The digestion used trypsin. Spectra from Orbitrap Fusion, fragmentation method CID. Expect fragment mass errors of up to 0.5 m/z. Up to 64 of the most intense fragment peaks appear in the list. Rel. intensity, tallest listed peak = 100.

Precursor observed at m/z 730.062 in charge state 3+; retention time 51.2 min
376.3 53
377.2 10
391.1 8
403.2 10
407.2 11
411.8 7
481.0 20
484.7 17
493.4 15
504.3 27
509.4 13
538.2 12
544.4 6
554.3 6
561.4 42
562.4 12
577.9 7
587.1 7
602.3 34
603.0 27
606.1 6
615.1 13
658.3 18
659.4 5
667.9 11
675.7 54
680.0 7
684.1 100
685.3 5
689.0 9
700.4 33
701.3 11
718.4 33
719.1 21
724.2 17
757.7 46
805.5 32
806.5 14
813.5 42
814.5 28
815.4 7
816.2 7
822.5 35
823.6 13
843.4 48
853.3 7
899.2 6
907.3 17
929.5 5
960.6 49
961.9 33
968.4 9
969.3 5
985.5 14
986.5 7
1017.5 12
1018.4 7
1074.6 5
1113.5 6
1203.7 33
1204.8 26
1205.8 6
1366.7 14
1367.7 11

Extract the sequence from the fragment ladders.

Precursor at m/z 730.062 and 3+, hence neutral mass 2187.164 Da.

y series, C-terminal end first, starting from the mass of water plus a proton (19.018):
y1 376.3: +357.3 = K(+229.16)
y2 504.3: +128.0 = Q
y3 561.4: +57.1 = G
y5 822.5: +261.1 = maybe C(+57.02) + T, or F + N, or M(+15.99) + N; order not shown
y6 985.5: +163.0 = Y
How far from the last y ion to MH+? 1202.7 = a stretch of undetermined residues

The b series is read from the N-terminus and starts from a proton (1.007):
b 700.4: +699.4 = maybe K(+229.16) + L/I, after taking off the terminal +229.16; order not shown
b 813.5: +113.1 = L/I
b 960.6: +147.1 = F
b 1017.5: +56.9 = G
b 1074.6: +57.1 = G
b 1203.7: +129.1 = E
b 1366.7: +163.0 = Y

Partial sequence: [699.4 Da]LFGGEY[261.1 Da]GQK[TMT6plex]. Mass does not tell L from I, so L stands for either.

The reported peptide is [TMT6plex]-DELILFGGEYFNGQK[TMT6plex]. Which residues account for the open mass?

699.4 Da is [TMT6plex]-DELI, whose residues add up to 699.401.
261.1 Da is FN, whose residues add up to 261.111.
Peptide mass: 2187.162 Da (calculated).

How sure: 99%
Peak labels:
376.3	y1
377.2	y1 iso1
411.8	y5(2+)
481.0	b6(2+)
493.4	y6(2+)
504.3	y2
509.4	b7(2+)
538.2	b8(2+)
544.4	y3-17
561.4	y3
562.4	y3 iso1
602.3	b9(2+)
615.1	y9(2+)
658.3	y4-17
659.4	y4-17 iso1
684.1	b10(2+)
700.4	b4
701.3	b4 iso1
724.2	parent-18(3+)
757.7	b11(2+)
805.5	b12-18(2+) or y5-17
813.5	b5
822.5	y5
823.6	y5 iso1
843.4	b13(2+)
907.3	b14(2+)
960.6	b6
985.5	y6
986.5	y6 iso1
1017.5	b7
1018.4	b7 iso1
1074.6	b8
1203.7	b9
1204.8	b9 iso1
1366.7	b10
1367.7	b10 iso1